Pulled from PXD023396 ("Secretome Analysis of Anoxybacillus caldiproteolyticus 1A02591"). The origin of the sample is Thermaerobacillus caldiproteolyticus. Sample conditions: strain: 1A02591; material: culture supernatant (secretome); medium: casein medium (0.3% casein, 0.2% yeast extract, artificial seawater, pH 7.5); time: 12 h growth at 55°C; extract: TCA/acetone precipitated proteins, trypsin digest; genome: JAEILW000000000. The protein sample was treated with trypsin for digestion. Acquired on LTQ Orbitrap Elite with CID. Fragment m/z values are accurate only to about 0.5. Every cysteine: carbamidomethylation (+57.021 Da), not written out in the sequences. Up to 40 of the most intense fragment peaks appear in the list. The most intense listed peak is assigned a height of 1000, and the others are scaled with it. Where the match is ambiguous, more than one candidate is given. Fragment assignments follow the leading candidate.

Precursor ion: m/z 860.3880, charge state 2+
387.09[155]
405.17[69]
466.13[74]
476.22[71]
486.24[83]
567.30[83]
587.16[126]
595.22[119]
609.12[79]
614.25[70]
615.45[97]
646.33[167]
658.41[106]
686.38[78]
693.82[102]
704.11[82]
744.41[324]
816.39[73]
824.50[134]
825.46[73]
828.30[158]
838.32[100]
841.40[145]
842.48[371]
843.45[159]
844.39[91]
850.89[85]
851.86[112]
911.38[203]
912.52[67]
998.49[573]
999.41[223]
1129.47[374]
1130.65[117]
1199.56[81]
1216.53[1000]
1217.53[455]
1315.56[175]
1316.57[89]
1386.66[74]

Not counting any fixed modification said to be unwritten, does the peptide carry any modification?
The answer is no.

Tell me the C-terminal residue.
R = arginine.

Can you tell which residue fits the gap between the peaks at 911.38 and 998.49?
Gap: 87.11 | Match: serine (S) | Residue mass: 87.03

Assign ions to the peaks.
y3 +YKR at 466.13, y4 +E at 595.22, y6 +ND at 824.50, y7 +S at 911.38, y8 +S at 998.49, y9 +M at 1129.47, y10 +S at 1216.53, y11 +V at 1315.56, y11^2 at 658.41, y12 +A at 1386.66, y12^2 at 693.82, y13^2 +T at 744.41, b4 at 405.17, y10-17 at 1199.56, b4-18 at 387.09, b5-18 at 486.24, a5 at 476.22, y6 iso1 at 825.46, y7 iso1 at 912.52, y8 iso1 at 999.41, y9 iso1 at 1130.65, y10 iso1 at 1217.53, y11 iso1 at 1316.57

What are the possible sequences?
TMTAVSMSSNDEYKR - 99%